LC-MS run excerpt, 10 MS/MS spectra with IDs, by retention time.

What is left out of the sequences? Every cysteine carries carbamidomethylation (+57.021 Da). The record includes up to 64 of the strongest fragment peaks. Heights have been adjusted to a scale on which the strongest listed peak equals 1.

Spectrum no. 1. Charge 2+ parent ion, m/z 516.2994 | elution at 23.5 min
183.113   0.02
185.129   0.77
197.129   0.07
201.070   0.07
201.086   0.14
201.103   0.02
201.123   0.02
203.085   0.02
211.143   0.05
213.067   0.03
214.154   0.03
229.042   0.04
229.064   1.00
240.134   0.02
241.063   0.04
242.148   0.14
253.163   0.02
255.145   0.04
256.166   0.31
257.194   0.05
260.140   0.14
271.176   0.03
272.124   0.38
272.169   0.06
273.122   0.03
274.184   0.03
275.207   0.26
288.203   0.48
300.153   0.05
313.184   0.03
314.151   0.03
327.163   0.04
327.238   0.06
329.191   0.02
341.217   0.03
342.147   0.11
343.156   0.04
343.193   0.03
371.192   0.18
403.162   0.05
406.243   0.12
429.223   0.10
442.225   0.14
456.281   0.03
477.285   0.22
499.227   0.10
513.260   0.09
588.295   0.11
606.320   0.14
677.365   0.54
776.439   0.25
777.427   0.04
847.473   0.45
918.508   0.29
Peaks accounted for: 275.207 [y2+ +KK]; 477.285 [y4+ +AM]; 677.365 [y6+ +AE]; 776.439 [y7+ +V]; 847.473 [y8+ +A]; 918.508 [y9+ +A]; 185.129 [b2+ +IA]; 256.166 [b3+ +A]; 201.086 [int. AE]; 203.085 [int. AM]; 242.148 [int. AAV]; 272.124 [int. AEA]; 300.153 [int. VAE]; 313.184 [int. AAVA]; 371.192 [int. AVAE]; 403.162 [int. AEAM]
Candidate sequences:
1) IAAVAEAMKK - 99%
Modified residues: none

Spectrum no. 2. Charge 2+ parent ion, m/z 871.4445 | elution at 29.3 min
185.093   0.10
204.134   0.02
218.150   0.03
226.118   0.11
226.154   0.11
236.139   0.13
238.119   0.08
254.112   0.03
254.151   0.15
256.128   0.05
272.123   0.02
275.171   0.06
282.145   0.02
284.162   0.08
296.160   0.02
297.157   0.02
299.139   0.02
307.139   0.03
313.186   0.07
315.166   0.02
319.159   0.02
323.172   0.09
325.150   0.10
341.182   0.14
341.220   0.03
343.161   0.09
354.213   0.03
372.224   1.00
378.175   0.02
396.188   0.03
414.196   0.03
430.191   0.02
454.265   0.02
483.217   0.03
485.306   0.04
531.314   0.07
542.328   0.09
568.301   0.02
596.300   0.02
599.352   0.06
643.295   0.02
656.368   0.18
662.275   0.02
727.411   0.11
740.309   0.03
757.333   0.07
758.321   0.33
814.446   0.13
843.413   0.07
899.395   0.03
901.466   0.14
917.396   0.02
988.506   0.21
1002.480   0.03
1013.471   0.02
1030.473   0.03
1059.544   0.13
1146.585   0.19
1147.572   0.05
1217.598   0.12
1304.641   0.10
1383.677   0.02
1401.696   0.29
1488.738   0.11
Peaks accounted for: 218.150 [y2+ +AK]; 275.171 [y3+ +G]; 372.224 [y4+ +P]; 485.306 [y5+ +L]; 542.328 [y6+ +G]; 599.352 [y7+ +G]; 656.368 [y8+ +G]; 727.411 [y9+ +A]; 814.446 [y10+ +S]; 901.466 [y11+ +S]; 988.506 [y12+ +S]; 1059.544 [y13+ +A]; 1146.585 [y14+ +S]; 1217.598 [y15+ +A]; 1304.641 [y16+ +S]; 1401.696 [y17+ +P]; 1488.738 [y18+ +S]; 254.151 [b3+ +GPV]; 341.182 [b4+ +S]; 596.300 [b7+ +PSA]; 354.213 [y4-H2O+]; 1383.677 [y17-H2O+]; 236.139 [b3-H2O+]; 323.172 [b4-H2O+]; 226.154 [a3+]; 313.186 [a4+]; 185.093 [int. SP]; 226.118 [int. PGA]; 238.119 [int. PSA-H2O]; 254.112 [int. SPS-H2O]; 256.128 [int. PSA]; 272.123 [int. SPS]; 284.162 [int. PVS]; 343.161 [int. SPSA]; 414.196 [int. PSASA]
Candidate sequences:
1) GPVSPSASASSSAGGGLPGAK - 99%
Modified residues: none

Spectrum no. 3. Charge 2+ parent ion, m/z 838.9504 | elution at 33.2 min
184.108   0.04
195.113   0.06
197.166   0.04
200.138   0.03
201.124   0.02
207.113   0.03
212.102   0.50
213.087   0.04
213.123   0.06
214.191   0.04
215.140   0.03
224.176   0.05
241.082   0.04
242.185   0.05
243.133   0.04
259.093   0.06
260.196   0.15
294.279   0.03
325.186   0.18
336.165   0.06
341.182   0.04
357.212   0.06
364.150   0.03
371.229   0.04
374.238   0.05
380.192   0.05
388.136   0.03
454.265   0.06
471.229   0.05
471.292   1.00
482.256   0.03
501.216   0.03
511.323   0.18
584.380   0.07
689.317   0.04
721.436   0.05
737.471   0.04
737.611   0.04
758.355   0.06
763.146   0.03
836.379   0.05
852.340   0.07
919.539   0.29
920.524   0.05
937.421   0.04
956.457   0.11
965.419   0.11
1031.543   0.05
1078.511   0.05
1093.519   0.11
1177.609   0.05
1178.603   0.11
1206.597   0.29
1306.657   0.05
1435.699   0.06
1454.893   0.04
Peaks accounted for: 260.196 [y2+ +IK]; 374.238 [y3+ +N]; 471.292 [y4+ +P]; 584.380 [y5+ +L]; 721.436 [y6+ +H]; 919.539 [y8+ +PT]; 1177.609 [y10+ +EE]; 1306.657 [y11+ +E]; 1435.699 [y12+ +E]; 242.185 [b2+ +KL]; 371.229 [b3+ +E]; 758.355 [b6+ +EEE]; 956.457 [b8+ +PT]; 1093.519 [b9+ +H]; 1206.597 [b10+ +L]; 357.212 [y3-NH3+]; 454.265 [y4-NH3+]; 1031.543 [y9-NH3+]; 224.176 [b2-H2O+]; 482.256 [b4-H2O+]; 214.191 [a2+]; 1178.603 [a10+]; 184.108 [int. PN-CO]; 212.102 [int. PN]; 215.140 [int. LE-CO]; 241.082 [int. EE-H2O]; 243.133 [int. LE]; 259.093 [int. EE]; 325.186 [int. LPN]; 336.165 [int. PTH]; 388.136 [int. EEE]; 501.216 [int. LEEE]
Candidate sequences:
1) KLEEEEPTHLPNIK - 99%
Modified residues: none

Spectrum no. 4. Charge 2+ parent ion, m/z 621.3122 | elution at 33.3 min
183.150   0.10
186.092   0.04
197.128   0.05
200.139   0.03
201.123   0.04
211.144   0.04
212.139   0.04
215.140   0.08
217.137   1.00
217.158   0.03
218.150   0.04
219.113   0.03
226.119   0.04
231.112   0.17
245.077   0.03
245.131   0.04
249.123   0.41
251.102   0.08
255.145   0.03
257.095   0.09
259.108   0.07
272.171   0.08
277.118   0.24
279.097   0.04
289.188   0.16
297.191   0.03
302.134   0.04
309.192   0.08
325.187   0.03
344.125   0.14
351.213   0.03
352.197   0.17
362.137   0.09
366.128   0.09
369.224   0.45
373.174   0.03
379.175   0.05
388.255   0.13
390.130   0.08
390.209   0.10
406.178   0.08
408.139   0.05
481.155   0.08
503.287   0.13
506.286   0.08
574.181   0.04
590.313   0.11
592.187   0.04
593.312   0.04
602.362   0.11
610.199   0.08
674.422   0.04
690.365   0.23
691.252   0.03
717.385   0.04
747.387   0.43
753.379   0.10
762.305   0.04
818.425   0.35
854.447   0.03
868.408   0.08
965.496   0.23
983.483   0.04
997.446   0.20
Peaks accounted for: 272.171 [y2+ +PR]; 369.224 [y3+ +P]; 506.286 [y4+ +H]; 593.312 [y5+ +S]; 690.365 [y6+ +P]; 747.387 [y7+ +G]; 818.425 [y8+ +A]; 965.496 [y9+ +F]; 277.118 [b2+ +EF]; 255.145 [y2-NH3+]; 351.213 [y3-H2O+]; 352.197 [y3-NH3+]; 259.108 [b2-H2O+]; 406.178 [b3-H2O+]; 249.123 [a2+]; 219.113 [int. FA]; 226.119 [int. AGP]; 379.175 [int. GPSH]
Candidate sequences:
1) EFFAGPSHPPR - 90%
Modified residues: none

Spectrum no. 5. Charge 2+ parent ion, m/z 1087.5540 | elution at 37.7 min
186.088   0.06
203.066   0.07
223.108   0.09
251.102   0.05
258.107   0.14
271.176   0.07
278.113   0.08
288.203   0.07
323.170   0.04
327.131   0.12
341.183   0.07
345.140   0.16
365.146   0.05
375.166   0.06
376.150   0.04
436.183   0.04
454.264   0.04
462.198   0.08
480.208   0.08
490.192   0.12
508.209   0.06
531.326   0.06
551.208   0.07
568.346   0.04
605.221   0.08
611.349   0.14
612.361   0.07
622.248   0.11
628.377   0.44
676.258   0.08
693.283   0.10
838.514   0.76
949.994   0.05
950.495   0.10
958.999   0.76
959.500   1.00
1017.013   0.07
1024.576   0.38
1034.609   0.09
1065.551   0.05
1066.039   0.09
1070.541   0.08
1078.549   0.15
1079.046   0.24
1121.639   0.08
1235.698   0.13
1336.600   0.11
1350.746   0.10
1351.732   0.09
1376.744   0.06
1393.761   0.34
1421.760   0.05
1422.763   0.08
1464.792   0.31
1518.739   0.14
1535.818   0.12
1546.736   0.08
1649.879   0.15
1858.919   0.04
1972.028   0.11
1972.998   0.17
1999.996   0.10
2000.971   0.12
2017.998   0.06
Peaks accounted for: 288.203 [y2+ +LR]; 531.326 [y5+ +GSV]; 628.377 [y6+ +P]; 838.514 [y8+ +PL]; 958.999 [y19++]; 258.107 [b3+ +AAD]; 345.140 [b4+ +S]; 508.209 [b5+ +Y]; 622.248 [b6+ +N]; 693.283 [b7+ +A]; 1336.600 [b14+]; 1546.736 [b16+ +PL]; 1999.996 [b21+]; 271.176 [y2-NH3+]; 611.349 [y6-NH3+]; 1034.609 [y10-NH3+]; 1121.639 [y11-NH3+]; 1235.698 [y12-NH3+]; 1393.761 [y14-NH3+]; 1464.792 [y15-NH3+]; 1535.818 [y16-NH3+]; 1649.879 [y17-NH3+]; 949.994 [y19-H2O++]; 950.495 [y19-NH3++]; 327.131 [b4-H2O+]; 490.192 [b5-H2O+]; 605.221 [b6-NH3+]; 676.258 [b7-NH3+]; 480.208 [a5+]; 1078.549 [precursor-H2O++]; 1079.046 [precursor-NH3++]; 186.088 [int. NA]; 203.066 [int. DS]; 223.108 [int. SY-CO]; 251.102 [int. SY]; 278.113 [int. YN]; 341.183 [int. PGSV]; 365.146 [int. SYN]; 436.183 [int. SYNA]; 454.264 [int. PGSVL]; 959.500 [y19++ 13C]
Candidate sequences:
1) AADSYNAAGTNSGRPLPGSVLR - 90%
Modified residues: none

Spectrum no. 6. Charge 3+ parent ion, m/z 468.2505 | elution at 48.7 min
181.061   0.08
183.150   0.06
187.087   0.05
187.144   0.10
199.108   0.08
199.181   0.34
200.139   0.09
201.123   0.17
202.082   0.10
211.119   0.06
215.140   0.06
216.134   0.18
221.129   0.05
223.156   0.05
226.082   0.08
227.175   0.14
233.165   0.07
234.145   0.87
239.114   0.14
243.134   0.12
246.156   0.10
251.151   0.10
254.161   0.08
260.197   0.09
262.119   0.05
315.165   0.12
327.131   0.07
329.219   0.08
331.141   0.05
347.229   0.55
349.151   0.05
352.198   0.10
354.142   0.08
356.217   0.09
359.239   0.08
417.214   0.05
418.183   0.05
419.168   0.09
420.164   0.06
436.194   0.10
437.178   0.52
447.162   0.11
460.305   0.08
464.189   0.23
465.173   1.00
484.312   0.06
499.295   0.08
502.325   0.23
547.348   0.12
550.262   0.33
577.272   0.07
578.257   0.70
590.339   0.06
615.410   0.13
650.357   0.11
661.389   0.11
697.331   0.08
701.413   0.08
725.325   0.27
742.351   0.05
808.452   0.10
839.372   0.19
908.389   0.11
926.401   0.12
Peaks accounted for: 234.145 [y2+ +SK]; 347.229 [y3+ +L]; 460.305 [y4+ +I]; 547.348 [y5+ +S]; 661.389 [y6+ +N]; 808.452 [y7+ +F]; 742.351 [b6+]; 216.134 [y2-H2O+]; 329.219 [y3-H2O+]; 226.082 [b2-H2O+]; 327.131 [b3-H2O+]; 464.189 [b4-H2O+]; 465.173 [b4-NH3+]; 577.272 [b5-H2O+]; 578.257 [b5-NH3+]; 725.325 [b6-NH3+]; 839.372 [b7-NH3+]; 926.401 [b8-NH3+]; 199.181 [int. IL-CO]; 201.123 [int. SI]; 202.082 [int. NS]; 211.119 [int. TH-CO]; 223.156 [int. HL-CO]; 227.175 [int. IL]; 239.114 [int. TH]; 251.151 [int. HL]; 262.119 [int. FN]; 315.165 [int. NSI]; 331.141 [int. FNS-H2O]; 349.151 [int. FNS]; 352.198 [int. THL]; 354.142 [int. DTH]
Candidate sequences:
1) QDTHLFNSILSK - 99%
Modified residues: none

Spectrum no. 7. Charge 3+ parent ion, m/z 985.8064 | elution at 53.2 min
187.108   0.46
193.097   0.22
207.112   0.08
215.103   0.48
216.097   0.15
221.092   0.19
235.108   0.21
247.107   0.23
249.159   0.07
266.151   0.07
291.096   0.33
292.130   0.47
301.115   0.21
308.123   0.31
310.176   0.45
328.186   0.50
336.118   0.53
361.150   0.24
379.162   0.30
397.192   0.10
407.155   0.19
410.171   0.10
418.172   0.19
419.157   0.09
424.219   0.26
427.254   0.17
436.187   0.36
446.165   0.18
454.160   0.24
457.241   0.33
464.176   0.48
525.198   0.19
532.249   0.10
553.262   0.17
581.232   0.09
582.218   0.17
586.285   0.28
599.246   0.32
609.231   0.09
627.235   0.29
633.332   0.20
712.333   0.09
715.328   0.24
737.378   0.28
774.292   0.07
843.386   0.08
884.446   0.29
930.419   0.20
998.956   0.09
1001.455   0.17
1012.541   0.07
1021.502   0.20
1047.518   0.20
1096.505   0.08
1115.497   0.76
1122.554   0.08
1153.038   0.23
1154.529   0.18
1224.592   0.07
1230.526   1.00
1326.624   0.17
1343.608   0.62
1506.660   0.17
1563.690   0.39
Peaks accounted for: 310.176 [y2+ +YK]; 424.219 [y3+ +N]; 553.262 [y4+ +E]; 737.378 [y6+ +AL]; 884.446 [y7+ +F]; 1021.502 [y8+ +H]; 1122.554 [y9+ +T]; 1153.038 [y20++]; 215.103 [b2+ +DV]; 328.186 [b3+ +I]; 427.254 [b4+ +V]; 1047.518 [b10+]; 633.332 [b6-H2O+]; 187.108 [a2+]; 266.151 [int. PPA]; 308.123 [int. SGY]; 361.150 [int. YSQ-H2O]; 379.162 [int. YSQ]; 397.192 [int. PPAM]; 407.155 [int. ENY]
Candidate sequences:
1) DVIVSHPPAMYSQSGYTTHFALENYK - 90%
Modified residues: none

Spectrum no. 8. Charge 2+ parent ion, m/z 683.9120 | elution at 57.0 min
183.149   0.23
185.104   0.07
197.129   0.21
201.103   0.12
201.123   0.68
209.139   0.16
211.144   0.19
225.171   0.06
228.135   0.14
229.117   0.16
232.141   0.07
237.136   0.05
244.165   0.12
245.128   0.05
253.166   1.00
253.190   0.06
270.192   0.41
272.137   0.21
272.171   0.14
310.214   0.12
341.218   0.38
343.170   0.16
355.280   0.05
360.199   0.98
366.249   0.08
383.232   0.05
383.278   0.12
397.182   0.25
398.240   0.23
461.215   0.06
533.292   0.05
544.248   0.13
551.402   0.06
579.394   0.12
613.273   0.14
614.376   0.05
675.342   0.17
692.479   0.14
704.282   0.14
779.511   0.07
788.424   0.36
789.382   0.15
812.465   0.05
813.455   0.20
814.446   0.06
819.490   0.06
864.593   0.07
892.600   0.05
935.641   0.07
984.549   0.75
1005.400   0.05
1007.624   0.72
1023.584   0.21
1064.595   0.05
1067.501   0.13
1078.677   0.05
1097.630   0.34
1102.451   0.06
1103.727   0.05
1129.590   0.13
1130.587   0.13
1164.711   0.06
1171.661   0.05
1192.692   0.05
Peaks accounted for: 360.199 [y3+ +ANR]; 675.342 [y6+ +SLD]; 788.424 [y7+ +L]; 984.549 [y9+ +PV]; 1097.630 [y10+ +L]; 270.192 [b2+ +LR]; 383.278 [b3+ +L]; 579.394 [b5+ +PV]; 692.479 [b6+ +L]; 779.511 [b7+ +S]; 892.600 [b8+ +L]; 1007.624 [b9+ +D]; 1078.677 [b10+ +A]; 1192.692 [b11+ +N]; 272.137 [y2-NH3+]; 343.170 [y3-NH3+]; 253.166 [b2-NH3+]; 366.249 [b3-NH3+]; 355.280 [a3+]; 551.402 [a5+]; 1164.711 [a11+]; 183.149 [int. LP-CO]; 197.129 [int. PV]; 201.123 [int. LS]; 211.144 [int. LP]; 229.117 [int. LD]; 310.214 [int. LPV]
Candidate sequences:
1) LRLPVLSLDANR - 99%
Modified residues: none

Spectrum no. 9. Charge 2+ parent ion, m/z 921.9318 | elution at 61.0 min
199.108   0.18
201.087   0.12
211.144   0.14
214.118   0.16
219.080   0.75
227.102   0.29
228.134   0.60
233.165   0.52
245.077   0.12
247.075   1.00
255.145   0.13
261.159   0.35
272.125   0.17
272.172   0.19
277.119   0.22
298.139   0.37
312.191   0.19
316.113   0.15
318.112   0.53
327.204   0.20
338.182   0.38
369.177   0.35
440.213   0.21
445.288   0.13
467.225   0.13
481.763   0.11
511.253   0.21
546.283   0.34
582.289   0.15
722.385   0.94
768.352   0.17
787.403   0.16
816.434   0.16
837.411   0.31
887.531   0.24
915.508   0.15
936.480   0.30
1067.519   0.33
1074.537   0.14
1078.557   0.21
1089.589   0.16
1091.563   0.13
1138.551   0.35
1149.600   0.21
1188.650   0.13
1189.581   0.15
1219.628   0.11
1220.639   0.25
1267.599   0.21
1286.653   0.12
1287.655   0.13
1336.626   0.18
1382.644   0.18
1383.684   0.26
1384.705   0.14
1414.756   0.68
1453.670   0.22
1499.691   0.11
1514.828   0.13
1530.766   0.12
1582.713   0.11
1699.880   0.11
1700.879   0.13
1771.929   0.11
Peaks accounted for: 338.182 [y2+ +YR]; 467.225 [y3+ +E]; 722.385 [y6+ +GVV]; 837.411 [y7+ +D]; 936.480 [y8+ +V]; 1067.519 [y9+ +M]; 1138.551 [y10+ +A]; 1267.599 [y11+ +E]; 1453.670 [y13+ +AD]; 1582.713 [y14+ +E]; 261.159 [b2+ +IF]; 233.165 [a2+]; 272.125 [int. VDG]; 316.113 [int. EAD]
Candidate sequences:
1) IFEADEAMVDGVVEYR - 99%
Modified residues: none

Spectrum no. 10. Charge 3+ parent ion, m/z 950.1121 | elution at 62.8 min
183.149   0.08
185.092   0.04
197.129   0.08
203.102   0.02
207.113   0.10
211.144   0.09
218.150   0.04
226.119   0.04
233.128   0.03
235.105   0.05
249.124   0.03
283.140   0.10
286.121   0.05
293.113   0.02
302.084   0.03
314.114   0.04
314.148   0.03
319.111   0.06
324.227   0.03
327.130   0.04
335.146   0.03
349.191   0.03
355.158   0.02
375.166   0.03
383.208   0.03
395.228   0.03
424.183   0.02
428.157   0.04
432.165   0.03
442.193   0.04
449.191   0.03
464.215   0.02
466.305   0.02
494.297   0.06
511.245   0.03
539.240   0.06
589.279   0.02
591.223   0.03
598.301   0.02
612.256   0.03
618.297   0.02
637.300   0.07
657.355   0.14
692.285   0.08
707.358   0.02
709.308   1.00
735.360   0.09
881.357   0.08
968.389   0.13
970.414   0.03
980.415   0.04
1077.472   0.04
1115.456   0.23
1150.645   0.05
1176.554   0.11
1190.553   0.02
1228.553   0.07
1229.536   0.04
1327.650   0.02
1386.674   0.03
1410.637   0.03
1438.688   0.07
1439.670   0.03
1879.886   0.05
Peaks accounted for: 335.146 [y2+ +CR]; 449.191 [y3+ +N]; 612.256 [y4+ +Y]; 709.308 [y5+ +P]; 355.158 [y5++]; 881.357 [y7+ +GD]; 968.389 [y8+ +S]; 1115.456 [y9+ +F]; 1228.553 [y10+ +I]; 1438.688 [y12+ +PL]; 1879.886 [y16+]; 235.105 [b2+ +FS]; 1410.637 [b12+]; 432.165 [y3-NH3+]; 692.285 [y5-NH3+]; 314.148 [b3-H2O+]; 1176.554 [b10-H2O+]; 589.279 [b10-NH3++]; 207.113 [a2+]; 183.149 [int. PL-CO]; 185.092 [int. SP]; 197.129 [int. PV]; 211.144 [int. PL]; 226.119 [int. PQ]; 324.227 [int. PLI]; 375.166 [int. PYN]; 383.208 [int. PVW]; 442.193 [int. PQSE]; 598.301 [int. PVWSQ]; 735.360 [int. PVWSQH]
Candidate sequences:
1) FSPVWSQHPQSEPLIFSGDPYNCR - 90%
Modified residues: only the fixed ones

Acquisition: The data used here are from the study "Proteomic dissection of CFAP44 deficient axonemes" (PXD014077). Organism(s): Leishmania mexicana MHOM/GT/2001/U1103. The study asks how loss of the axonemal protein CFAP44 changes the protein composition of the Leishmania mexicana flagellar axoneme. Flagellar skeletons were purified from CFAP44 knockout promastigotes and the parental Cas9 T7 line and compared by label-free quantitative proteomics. Conditions of this sample: strain: MHOM/GT/2001/U1103 Cas9 T7; material: flagellar skeletons (axonemes) of promastigotes; genotype: parental (Cas9 T7); extract: detergent- and salt-insoluble flagellar skeleton fraction. Protease used: trypsin. Which instrument and fragmentation? Q Exactive and HCD.